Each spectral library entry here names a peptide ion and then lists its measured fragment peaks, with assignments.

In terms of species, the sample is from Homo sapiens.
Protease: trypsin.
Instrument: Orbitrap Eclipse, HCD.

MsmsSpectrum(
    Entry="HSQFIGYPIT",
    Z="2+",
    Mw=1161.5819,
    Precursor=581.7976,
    masses=np.array([84.044,84.081,86.096,101.071,102.055,105.669,110.065,110.071,120.065,120.081,126.527,129.102,130.086,136.076,143.118,143.646,144.124,147.113,159.091,159.596,171.112,175.119,181.591,183.149,183.166,199.180,201.123,211.143,211.167,215.139,225.098,227.174,235.144,244.166,253.092,273.436,305.136,312.191,330.203,335.147,335.671,353.159,363.166,417.200,422.738,465.728,500.226,511.189,518.295,522.270,538.230,572.797,573.287,613.309,670.333,741.355,741.862,805.399,806.412,815.378,833.395,991.498,1043.527]),
    heights=np.array([8,9,27,6,5,3,3,43,10,28,4,12,9,80,5,4,4,10,19,4,6,9,41,48,7,10,5,20,4,6,9,8,18,6,5,5,11,7,74,5,6,9,6,12,7,67,11,7,6,31,6,7,11,13,44,20,25,16,8,9,100,6,6]),
    annotation=["Imm-Q-NH3","","Imm-L/I","Imm-Q","y1-H2O","","","Imm-H","y1","Imm-F","","","","Imm-Y","int(IG-CO)","","","","","","int(IG)","","","int(PI-CO)","","","","int(PI)","","y2-H2O","b2","","","","","","","y3-H2O","y3","b3-H2O","b6^2","b3","int(SQF)","b7^2","","b8^2","b4","","","b9^2","","p-H2O^2","p-NH3^2","b5","b6","","","a7","","b7-H2O","b7","","b9"]
)
Est. probability: 85%
Not ruled out: HSQFLGYPIT, probability 15%